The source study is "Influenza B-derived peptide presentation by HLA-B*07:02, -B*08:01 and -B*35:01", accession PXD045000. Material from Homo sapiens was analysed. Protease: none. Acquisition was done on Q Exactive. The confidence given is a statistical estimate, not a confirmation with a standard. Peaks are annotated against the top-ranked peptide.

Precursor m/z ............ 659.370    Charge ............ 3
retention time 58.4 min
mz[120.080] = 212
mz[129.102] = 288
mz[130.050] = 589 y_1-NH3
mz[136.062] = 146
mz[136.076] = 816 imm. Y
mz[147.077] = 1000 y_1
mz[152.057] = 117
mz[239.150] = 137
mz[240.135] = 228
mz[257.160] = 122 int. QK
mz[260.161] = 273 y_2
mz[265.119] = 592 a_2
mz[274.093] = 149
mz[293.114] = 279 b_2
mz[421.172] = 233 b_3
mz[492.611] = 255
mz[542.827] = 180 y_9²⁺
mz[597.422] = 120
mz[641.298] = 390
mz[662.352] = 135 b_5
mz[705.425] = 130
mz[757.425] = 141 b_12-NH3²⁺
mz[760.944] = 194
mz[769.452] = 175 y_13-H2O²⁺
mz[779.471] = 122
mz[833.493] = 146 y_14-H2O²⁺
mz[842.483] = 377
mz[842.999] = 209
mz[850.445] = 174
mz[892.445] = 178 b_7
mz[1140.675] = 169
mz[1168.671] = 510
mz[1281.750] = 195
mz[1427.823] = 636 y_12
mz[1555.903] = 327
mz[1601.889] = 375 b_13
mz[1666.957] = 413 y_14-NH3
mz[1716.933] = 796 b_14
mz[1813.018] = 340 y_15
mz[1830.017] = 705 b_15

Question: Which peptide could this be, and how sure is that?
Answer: YEQKITELRQKLADLQ
How sure: very strong, 99%
Other contenders: nothing close